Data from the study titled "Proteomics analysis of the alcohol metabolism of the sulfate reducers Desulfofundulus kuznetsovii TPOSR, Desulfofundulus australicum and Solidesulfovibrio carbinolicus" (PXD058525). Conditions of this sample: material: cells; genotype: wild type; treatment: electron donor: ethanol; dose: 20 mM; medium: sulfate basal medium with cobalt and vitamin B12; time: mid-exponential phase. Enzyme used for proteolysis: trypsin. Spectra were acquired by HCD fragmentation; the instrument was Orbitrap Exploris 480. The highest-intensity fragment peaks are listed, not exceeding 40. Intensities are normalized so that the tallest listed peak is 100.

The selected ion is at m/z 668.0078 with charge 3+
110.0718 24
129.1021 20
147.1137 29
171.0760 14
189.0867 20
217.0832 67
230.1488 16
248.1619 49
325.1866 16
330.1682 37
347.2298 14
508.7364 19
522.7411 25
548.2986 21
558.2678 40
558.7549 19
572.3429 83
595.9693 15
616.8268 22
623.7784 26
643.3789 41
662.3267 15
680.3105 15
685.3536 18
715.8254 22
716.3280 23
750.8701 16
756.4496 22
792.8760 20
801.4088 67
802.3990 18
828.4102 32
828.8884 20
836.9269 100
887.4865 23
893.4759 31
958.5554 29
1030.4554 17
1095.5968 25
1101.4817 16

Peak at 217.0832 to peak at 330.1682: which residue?
A difference of 113.0850 is observed; it matches leucine or isoleucine (L/I), residue mass 113.0841.

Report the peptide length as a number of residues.
Length: 19 residues.

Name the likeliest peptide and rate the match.
TDIATMHHHAMIAPGAVTK
Estimated confidence: 99%

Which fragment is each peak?
110.0718 immonium H | 129.1021 y1-H2O | 147.1137 y1 | 189.0867 a2 | 217.0832 b2 | 230.1488 y2-H2O | 248.1619 y2 | 325.1866 int(PGAV) | 330.1682 b3 | 347.2298 y3 | 522.7411 b9²⁺ | 548.2986 y11²⁺ | 572.3429 y6 | 616.8268 y12²⁺ | 623.7784 b11²⁺ | 643.3789 y7 | 662.3267 parent-NH3³⁺ | 680.3105 b12²⁺ | 685.3536 y13²⁺ | 715.8254 b13²⁺ | 716.3280 b13²⁺ isotope | 750.8701 y14²⁺ | 756.4496 y8 | 792.8760 b15²⁺ | 801.4088 y15²⁺ | 828.4102 y16-NH3²⁺ | 836.9269 y16²⁺ | 887.4865 y9 | 893.4759 y17²⁺ | 958.5554 y10 | 1095.5968 y11

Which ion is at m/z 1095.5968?
m/z 1095.5968 is identified as y11, representing the last 11 residues (HAMIAPGAVTK), charge 1+.